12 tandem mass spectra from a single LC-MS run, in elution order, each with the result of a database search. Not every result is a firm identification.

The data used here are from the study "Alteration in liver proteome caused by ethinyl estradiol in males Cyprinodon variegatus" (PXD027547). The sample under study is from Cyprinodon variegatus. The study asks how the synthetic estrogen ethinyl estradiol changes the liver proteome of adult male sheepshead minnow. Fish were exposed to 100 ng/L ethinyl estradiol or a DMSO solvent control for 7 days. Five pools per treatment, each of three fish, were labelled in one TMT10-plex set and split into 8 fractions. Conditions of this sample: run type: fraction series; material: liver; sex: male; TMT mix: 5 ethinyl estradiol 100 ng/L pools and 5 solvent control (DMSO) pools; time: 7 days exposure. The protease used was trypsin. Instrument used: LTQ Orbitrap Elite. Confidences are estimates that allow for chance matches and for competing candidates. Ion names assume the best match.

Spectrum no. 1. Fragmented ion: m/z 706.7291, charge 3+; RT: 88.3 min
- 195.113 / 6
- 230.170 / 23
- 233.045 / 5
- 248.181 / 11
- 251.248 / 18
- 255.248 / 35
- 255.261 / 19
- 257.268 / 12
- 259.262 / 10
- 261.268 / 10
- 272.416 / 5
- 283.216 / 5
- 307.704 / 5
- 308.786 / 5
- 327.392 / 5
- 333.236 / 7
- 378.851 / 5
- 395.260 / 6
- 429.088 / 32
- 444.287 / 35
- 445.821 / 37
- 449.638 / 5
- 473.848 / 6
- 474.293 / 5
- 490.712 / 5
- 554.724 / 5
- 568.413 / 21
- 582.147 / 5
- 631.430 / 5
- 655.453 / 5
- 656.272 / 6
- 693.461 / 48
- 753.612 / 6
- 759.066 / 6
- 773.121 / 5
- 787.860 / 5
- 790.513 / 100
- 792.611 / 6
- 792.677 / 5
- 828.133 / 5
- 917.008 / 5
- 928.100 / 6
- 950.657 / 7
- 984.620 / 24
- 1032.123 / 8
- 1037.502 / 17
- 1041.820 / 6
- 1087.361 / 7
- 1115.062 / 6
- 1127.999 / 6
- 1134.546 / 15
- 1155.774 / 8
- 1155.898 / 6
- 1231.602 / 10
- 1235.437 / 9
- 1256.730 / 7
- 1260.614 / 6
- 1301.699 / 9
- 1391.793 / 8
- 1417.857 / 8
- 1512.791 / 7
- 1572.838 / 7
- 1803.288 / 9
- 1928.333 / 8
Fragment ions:
1037.502 → y9
1231.602 → y11 +PP
693.461 → b4
790.513 → b5 +P
444.287 → b6(2+) +P
984.620 → b7 +P
568.413 → a3
230.170 → intact tag
Candidate: (+229.16)-RPLPPPPPPPPSSYYAR [fairly confident]
Error: +1.4 ppm

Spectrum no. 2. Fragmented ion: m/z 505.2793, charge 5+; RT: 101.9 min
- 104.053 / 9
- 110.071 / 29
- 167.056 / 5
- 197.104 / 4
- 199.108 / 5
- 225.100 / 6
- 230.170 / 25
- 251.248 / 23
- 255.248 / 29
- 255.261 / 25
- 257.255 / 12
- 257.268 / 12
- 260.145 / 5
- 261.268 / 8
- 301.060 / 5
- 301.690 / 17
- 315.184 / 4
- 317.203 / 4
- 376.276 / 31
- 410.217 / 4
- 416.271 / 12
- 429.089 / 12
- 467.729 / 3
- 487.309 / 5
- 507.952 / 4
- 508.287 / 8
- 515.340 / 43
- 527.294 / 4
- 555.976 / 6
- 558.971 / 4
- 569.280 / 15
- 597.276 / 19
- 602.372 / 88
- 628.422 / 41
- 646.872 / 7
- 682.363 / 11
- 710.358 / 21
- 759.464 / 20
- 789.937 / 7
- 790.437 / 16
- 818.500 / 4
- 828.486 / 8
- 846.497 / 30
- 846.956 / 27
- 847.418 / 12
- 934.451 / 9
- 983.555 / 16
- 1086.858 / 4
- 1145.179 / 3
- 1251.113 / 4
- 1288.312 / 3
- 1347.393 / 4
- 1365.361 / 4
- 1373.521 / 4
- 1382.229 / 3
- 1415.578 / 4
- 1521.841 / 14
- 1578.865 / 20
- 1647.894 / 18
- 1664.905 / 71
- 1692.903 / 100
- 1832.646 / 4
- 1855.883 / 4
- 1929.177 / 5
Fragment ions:
376.276 → y1 +K(+229.16)
602.372 → y3 +PE
301.690 → y3(2+)
317.203 → b1 +(+229.16)-S
416.271 → b2 +V
515.340 → b3 +V
628.422 → b4 +L
759.464 → b5 +M
846.497 → b6 +S
983.555 → b7 +H
1521.841 → b12
507.952 → b12(3+)
1578.865 → b13 +G
789.937 → b13(2+)
1692.903 → b14 +N
846.956 → b14(2+)
487.309 → y2-H2O
828.486 → b6-H2O
646.872 → b10-NH3(2+)
818.500 → a6
1664.905 → a14
197.104 → int SH-CO
225.100 → int SH
104.053 → M immonium
110.071 → H immonium
230.170 → intact tag
508.287 → b12(3+) isotope
Candidate: (+229.16)-SVVLMSHLGRPDGNPMPEK(+229.16) [confident]
Error: +2.0 ppm

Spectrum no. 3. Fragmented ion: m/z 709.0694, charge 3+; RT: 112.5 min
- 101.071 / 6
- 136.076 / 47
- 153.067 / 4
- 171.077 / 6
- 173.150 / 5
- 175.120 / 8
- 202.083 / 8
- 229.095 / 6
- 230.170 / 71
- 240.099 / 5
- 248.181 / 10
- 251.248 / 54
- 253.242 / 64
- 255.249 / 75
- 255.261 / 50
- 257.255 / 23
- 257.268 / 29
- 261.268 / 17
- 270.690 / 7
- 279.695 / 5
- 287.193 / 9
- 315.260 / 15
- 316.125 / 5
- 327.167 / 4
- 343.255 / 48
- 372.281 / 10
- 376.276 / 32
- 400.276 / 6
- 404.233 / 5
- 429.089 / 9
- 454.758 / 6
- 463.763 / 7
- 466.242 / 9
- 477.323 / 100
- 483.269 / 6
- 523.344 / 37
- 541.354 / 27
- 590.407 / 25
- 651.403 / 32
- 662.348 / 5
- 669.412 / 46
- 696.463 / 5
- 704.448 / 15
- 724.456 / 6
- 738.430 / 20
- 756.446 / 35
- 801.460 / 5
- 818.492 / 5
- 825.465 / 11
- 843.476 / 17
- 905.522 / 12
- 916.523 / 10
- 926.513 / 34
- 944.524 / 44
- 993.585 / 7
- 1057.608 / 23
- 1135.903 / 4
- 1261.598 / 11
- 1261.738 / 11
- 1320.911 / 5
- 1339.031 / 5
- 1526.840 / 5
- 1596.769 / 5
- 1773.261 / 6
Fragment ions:
376.276 → y1 +K(+229.16)
477.323 → y2 +T
590.407 → y3 +I
704.448 → y4 +N
818.492 → y5 +N
905.522 → y6 +S
343.255 → b1 +(+229.16)-L
541.354 → b3 +PT
669.412 → b4 +Q
756.446 → b5 +S
843.476 → b6 +S
944.524 → b7 +T
1057.608 → b8 +L
287.193 → y3-NH3(2+)
801.460 → y5-NH3
523.344 → b3-H2O
651.403 → b4-H2O
738.430 → b5-H2O
825.465 → b6-H2O
926.513 → b7-H2O
315.260 → a1
916.523 → a7
202.083 → int SN
229.095 → int NN
316.125 → int SNN
327.167 → int PTQ
101.071 → Q immonium
136.076 → Y immonium
230.170 → intact tag
Candidate: (+229.16)-LPTQSSTLYSNNITK(+229.16) [confident]
Error: +1.5 ppm

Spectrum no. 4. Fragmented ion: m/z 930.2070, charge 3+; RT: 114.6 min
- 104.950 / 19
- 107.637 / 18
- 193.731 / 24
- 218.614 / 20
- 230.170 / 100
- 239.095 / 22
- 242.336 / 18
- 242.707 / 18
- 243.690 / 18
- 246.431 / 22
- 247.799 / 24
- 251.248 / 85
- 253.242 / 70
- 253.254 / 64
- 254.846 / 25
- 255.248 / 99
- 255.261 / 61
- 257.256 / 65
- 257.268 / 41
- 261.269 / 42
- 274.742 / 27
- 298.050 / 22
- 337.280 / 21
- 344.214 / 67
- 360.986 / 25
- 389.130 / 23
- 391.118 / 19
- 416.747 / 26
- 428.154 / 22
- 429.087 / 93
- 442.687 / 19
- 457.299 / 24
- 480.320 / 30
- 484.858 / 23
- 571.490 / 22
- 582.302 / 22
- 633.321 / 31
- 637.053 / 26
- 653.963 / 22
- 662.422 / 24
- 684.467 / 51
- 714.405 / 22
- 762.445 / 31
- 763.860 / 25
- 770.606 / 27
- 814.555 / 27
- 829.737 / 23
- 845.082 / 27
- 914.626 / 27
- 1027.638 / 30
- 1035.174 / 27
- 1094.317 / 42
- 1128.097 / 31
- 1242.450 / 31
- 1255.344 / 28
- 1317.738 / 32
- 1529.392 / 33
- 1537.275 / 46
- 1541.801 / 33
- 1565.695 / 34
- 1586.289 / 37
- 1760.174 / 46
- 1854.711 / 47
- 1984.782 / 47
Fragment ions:
633.321 → y5
344.214 → b1 +(+229.16)-N
457.299 → b2 +L
814.555 → b3 +K(+229.16)
684.467 → b6(2+) +PVK(+229.16)
230.170 → intact tag
Candidate: (+229.16)-NLK(+229.16)PVK(+229.16)PMQFLGDEETVR [fairly confident]
Error: +2.4 ppm

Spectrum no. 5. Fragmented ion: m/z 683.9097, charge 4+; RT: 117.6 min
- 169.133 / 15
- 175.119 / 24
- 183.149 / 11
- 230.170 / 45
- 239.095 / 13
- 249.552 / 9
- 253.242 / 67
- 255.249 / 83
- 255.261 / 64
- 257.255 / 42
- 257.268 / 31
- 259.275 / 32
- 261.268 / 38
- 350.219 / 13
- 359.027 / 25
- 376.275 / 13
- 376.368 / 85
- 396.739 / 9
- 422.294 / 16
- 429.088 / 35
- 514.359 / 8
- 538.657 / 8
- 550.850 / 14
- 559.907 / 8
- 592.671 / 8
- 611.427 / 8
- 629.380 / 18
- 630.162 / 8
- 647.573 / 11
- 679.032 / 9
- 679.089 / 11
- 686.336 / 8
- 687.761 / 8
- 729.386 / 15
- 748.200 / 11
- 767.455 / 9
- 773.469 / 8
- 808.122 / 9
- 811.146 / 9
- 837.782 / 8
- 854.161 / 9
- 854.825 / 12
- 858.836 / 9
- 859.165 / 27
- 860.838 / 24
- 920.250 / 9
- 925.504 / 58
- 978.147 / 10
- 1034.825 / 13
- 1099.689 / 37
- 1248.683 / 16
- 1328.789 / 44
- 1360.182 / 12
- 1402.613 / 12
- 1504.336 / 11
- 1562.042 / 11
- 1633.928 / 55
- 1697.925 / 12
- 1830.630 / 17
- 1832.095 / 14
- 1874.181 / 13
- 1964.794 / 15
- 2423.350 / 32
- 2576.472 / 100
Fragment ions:
175.119 → y1 +R
729.386 → y7
925.504 → y9 +PV
1633.928 → y16
773.469 → y20(3+)
1099.689 → b6
629.380 → b8(2+) +TG
1328.789 → b9 +A
687.761 → b16(3+)
230.170 → intact tag
Candidate: (+229.16)-GQK(+229.16)VLDTGAPIRIPVGPETLGR [fairly confident]
Error: -0.6 ppm

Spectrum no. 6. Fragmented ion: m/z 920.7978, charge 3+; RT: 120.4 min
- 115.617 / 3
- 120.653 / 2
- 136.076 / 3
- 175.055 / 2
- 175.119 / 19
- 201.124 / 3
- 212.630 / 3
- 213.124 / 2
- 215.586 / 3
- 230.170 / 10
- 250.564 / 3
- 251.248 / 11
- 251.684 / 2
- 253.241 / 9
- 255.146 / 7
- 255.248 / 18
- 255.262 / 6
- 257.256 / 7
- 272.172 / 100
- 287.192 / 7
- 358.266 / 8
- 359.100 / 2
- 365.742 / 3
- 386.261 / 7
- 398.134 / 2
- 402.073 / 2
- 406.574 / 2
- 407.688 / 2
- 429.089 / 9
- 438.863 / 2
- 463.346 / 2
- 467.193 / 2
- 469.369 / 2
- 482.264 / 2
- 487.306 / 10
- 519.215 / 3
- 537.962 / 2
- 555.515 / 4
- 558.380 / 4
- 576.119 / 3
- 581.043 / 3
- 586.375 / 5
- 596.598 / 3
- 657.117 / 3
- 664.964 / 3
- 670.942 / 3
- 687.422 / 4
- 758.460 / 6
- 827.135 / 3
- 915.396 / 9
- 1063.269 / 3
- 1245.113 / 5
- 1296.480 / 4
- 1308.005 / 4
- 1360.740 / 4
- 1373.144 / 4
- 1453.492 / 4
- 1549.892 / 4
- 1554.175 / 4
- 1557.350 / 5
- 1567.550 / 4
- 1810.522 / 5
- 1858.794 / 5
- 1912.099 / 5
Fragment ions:
175.119 → y1 +R
272.172 → y2 +P
287.192 → b1 +(+229.16)-G
386.261 → b2 +V
487.306 → b3 +T
586.375 → b4 +V
687.422 → b5 +T
758.460 → b6 +A
1245.113 → b22(2+)
255.146 → y2-NH3
915.396 → y8-H2O
358.266 → a2
558.380 → a4
201.124 → int VT
136.076 → Y immonium
230.170 → intact tag
Candidate: (+229.16)-GVTVTAYSPLGSPDRPWASSDDPR [fairly confident]
Error: -0.1 ppm

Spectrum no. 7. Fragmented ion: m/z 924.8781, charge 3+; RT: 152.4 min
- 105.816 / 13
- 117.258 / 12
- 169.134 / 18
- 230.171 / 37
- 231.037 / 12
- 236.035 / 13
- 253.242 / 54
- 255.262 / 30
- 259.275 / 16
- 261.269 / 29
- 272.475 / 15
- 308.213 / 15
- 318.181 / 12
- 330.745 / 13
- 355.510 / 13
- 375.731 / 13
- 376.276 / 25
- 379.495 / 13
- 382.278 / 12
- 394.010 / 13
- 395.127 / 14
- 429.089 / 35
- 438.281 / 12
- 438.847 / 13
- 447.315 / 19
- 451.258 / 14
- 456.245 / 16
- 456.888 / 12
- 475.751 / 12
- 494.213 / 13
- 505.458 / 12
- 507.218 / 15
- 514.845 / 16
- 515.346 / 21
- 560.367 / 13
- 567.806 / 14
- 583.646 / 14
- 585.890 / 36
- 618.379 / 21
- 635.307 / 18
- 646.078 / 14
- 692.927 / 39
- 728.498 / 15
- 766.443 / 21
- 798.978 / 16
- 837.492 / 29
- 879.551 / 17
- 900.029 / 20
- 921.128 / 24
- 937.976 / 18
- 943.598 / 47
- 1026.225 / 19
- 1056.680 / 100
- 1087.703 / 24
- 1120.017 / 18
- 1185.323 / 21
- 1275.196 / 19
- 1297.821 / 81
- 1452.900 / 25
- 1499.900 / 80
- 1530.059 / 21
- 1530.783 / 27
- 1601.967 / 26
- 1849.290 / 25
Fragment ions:
376.276 → y1 +K(+229.16)
447.315 → y2 +A
618.379 → y4 +GN
943.598 → b4
1056.680 → b5 +L
1297.821 → b7 +LQ
692.927 → b8(2+) +S
230.171 → intact tag
Candidate: (+229.16)-VK(+229.16)EQLLQSNPVLEAFGNAK(+229.16) [fairly confident]
Error: -1.1 ppm

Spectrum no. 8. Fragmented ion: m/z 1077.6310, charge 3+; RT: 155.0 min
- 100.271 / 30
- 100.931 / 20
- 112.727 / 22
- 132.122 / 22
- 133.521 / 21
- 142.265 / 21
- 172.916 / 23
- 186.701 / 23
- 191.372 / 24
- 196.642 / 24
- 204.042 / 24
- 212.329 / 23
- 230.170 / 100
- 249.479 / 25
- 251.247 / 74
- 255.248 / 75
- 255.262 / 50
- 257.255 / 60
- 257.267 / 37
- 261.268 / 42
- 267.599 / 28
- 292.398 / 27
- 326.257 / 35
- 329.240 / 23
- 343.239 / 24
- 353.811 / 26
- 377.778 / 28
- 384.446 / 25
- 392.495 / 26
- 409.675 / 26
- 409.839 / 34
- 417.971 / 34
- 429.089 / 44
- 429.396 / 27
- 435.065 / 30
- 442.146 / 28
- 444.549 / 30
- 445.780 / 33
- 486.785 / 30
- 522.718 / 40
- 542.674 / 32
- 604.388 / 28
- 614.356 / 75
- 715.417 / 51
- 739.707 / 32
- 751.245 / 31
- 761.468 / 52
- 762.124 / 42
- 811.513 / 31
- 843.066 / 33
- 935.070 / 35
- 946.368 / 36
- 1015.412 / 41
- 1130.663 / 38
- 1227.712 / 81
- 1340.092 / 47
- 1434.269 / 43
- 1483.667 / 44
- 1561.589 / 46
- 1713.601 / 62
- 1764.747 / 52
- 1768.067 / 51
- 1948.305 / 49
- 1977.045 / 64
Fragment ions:
604.388 → y3 +EVK(+229.16)
1130.663 → y8
1227.712 → y9 +P
614.356 → y9(2+)
329.240 → b1 +(+229.16)-V
715.417 → b5
230.170 → intact tag
Candidate: (+229.16)-VETGVLK(+229.16)PGM(+15.99)VVTFAPPNLTTEVK(+229.16) [tentative]

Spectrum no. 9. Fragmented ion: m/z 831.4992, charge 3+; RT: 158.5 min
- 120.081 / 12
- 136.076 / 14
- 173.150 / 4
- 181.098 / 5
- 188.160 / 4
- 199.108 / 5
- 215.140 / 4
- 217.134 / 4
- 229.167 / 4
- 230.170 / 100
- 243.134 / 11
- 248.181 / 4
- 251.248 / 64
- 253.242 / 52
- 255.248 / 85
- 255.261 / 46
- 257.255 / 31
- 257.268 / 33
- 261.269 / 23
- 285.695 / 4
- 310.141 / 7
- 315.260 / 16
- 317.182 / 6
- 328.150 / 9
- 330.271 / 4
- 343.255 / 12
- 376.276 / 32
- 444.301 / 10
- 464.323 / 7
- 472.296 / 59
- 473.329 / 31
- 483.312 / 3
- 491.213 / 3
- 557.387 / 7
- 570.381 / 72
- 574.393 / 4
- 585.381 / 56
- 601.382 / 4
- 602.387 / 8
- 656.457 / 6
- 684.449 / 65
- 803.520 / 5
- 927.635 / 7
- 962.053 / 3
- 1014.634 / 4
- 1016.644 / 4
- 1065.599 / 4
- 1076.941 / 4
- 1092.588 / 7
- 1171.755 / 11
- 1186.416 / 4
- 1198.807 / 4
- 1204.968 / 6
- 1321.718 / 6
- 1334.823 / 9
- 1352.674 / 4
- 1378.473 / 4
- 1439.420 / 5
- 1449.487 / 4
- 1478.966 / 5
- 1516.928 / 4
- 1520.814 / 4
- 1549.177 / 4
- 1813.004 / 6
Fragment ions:
376.276 → y1 +K(+229.16)
473.329 → y2 +P
570.381 → y3 +P
285.695 → y3(2+)
927.635 → y4 +K(+229.16)
464.323 → y4(2+)
1171.755 → y6 +PF
1334.823 → y7 +Y
343.255 → b1 +(+229.16)-I
472.296 → b2 +E
585.381 → b3 +I
684.449 → b4 +V
1321.718 → b9
962.053 → b12(2+) +PFK(+229.16)
315.260 → a1
444.301 → a2
557.387 → a3
656.457 → a4
181.098 → int PT-H2O
199.108 → int PT
215.140 → int EI-CO
243.134 → int EI
310.141 → int PTE-H2O
328.150 → int PTE
491.213 → int PTEY
602.387 → int PFK(+229.16)
120.081 → F immonium
136.076 → Y immonium
230.170 → intact tag
Candidate: (+229.16)-IEIVFPTEYPFK(+229.16)PPK(+229.16) [confident]
Error: +2.4 ppm

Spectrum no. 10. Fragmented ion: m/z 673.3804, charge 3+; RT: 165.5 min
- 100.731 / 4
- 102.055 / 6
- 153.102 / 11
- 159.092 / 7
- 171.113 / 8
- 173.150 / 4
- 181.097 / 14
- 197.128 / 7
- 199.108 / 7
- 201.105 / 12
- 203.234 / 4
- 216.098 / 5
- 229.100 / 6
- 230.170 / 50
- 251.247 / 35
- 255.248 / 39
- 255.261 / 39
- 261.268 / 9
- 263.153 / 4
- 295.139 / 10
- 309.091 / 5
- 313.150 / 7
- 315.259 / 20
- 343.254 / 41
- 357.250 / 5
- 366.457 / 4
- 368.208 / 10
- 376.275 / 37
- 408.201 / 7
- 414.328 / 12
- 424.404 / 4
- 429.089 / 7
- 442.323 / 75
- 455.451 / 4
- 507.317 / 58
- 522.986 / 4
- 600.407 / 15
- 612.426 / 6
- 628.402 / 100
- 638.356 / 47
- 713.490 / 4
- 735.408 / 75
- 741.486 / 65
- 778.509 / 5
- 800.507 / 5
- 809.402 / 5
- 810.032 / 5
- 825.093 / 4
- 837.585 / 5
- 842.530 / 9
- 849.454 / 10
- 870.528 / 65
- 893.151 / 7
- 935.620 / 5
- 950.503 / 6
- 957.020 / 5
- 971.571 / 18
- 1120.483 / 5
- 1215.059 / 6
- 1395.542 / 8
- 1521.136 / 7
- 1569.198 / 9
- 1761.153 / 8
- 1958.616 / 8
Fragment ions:
376.275 → y1 +K(+229.16)
507.317 → y2 +M
638.356 → y3 +M
735.408 → y4 +P
368.208 → y4(2+)
849.454 → y5 +N
950.503 → y6 +T
343.254 → b1 +(+229.16)-L
442.323 → b2 +V
628.402 → b3 +W
741.486 → b4 +L
870.528 → b5 +E
971.571 → b6 +T
315.259 → a1
414.328 → a2
600.407 → a3
713.490 → a4
842.530 → a5
171.113 → int TP-CO
181.097 → int TP-H2O
199.108 → int TP
201.105 → int PM-CO
216.098 → int TN
229.100 → int PM
295.139 → int PTN-H2O
313.150 → int PTN
102.055 → E immonium
159.092 → W immonium
230.170 → intact tag
Candidate: (+229.16)-LVWLETPTNPMMK(+229.16) [confident]
Error: +2.4 ppm

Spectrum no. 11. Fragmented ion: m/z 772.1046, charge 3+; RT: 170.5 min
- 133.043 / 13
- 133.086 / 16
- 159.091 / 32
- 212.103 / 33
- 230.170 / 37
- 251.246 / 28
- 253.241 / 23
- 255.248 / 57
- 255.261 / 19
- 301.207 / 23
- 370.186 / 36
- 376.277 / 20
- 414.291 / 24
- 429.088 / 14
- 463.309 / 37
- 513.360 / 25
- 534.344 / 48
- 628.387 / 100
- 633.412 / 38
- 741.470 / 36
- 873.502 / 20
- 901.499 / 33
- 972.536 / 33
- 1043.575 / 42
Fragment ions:
376.277 → y1 +K(+229.16)
463.309 → y2 +S
534.344 → y3 +A
633.412 → y4 +V
301.207 → b1 +(+229.16)-A
414.291 → b2 +L
513.360 → b3 +V
628.387 → b4 +D
741.470 → b5 +L
901.499 → b6 +C(+57.02)
972.536 → b7 +A
1043.575 → b8 +A
873.502 → a6
212.103 → int PGG
133.043 → C(cam) immonium
159.091 → W immonium
230.170 → intact tag
Candidate: (+229.16)-ALVDLC(+57.02)AAPGGWLQVASK(+229.16) [confident]
Error: -0.0 ppm

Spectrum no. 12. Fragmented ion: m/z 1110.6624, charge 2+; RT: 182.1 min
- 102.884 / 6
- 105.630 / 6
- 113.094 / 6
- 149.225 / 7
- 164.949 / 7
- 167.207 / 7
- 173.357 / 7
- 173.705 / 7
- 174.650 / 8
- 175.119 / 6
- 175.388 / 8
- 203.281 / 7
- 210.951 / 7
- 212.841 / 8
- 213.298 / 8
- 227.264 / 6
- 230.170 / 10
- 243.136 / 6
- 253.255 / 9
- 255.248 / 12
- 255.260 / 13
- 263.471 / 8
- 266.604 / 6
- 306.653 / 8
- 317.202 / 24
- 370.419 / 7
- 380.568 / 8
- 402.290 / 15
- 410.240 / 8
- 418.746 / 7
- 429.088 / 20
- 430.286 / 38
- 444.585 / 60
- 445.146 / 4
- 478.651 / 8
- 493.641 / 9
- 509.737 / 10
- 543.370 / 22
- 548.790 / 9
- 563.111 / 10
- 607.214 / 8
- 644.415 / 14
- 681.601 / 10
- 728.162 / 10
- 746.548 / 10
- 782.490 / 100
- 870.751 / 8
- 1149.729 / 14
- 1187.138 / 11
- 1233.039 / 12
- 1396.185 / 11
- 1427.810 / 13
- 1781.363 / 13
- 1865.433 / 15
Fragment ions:
175.119 → y1 +R
782.490 → y7
317.202 → b1 +(+229.16)-S
430.286 → b2 +L
543.370 → b3 +L
644.415 → b4 +T
402.290 → a2
410.240 → int PAIQ
230.170 → intact tag
Candidate: (+229.16)-SLLTPLNLEIDPAIQVVR [fairly confident]
Error: +0.5 ppm